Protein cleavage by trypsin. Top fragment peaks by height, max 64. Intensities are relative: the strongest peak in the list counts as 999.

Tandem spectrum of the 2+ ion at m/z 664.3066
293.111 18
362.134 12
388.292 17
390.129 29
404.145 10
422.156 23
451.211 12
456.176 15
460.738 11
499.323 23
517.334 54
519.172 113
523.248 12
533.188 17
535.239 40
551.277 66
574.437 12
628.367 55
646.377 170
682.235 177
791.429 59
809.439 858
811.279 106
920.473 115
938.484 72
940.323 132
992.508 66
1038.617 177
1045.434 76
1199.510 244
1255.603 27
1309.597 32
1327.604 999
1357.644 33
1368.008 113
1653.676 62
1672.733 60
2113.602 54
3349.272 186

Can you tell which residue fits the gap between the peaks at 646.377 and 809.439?
The observed gap, 163.062, agrees with the residue mass of tyrosine (Y), 163.063.

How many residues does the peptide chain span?
Its length is 10 residues.

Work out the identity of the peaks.
388.292 y3, 517.334 y4, 646.377 y5, 809.439 y6, 938.484 y7, 551.277 y8 2+, 390.129 b3, 519.172 b4, 682.235 b5, 811.279 b6, 940.323 b7, 499.323 y4-H2O, 628.367 y5-H2O, 791.429 y6-H2O, 920.473 y7-H2O, 460.738 y7-H2O 2+, 362.134 a3, 1327.604 p, 293.111 int YE, 404.145 int EYE-H2O, 422.156 int EYE, 456.176 int YEY, 535.239 int YEEL

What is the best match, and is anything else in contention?
#1 (pyro)-QDYEYEELKK (99%)

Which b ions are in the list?
b3, b4, b5, b6 and b7.